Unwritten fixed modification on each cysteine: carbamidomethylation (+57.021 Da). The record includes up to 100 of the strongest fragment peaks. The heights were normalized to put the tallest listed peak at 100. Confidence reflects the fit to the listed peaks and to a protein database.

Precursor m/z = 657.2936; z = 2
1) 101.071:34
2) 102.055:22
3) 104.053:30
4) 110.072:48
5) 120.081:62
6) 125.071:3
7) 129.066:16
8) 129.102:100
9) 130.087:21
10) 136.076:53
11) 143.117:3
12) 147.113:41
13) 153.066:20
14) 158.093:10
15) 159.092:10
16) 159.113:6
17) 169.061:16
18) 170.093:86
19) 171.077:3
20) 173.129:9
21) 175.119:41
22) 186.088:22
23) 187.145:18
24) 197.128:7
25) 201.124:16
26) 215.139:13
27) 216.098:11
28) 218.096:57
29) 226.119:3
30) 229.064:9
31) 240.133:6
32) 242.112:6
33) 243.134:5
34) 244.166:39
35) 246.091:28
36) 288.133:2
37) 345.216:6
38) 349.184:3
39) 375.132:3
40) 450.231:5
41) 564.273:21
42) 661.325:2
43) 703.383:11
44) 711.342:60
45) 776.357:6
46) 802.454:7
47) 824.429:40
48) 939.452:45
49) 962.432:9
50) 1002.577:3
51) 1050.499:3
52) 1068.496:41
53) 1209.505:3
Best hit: NMEDIFNTSSR 0.99
Formula: C53H84N16O21S
Theoretical neutral mass: 1312.5718 Da
Mass error: +0.7 ppm
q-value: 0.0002
Measured neutral mass: 1312.573 Da
Order not shown by the fragments: N1-M2
Fragment assignments: imm E 102.055; imm M 104.053; imm F 120.081; y1-NH3 158.093; y1 175.119; int NT 216.098; a2 218.096; b2-NH3 229.064; b2 246.091; y3 349.184; b3 375.132; y4 450.231; y5 564.273; y6 711.342; y7 824.429; y8 939.452; y9 1068.496

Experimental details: Sampled organism(s): Arabidopsis thaliana. Experimental condition: strain: Col-0; material: roots; treatment: naphthyl acetic acid; dose: 5 µM; time: 3 days after treatment (17 days growth); medium: 0.3x Murashige and Skoog, 1% sucrose, liquid; extract: anti-GFP co-immunoprecipitation of crosslinked microsomes. The digest was prepared with trypsin. Spectra were acquired on Q Exactive.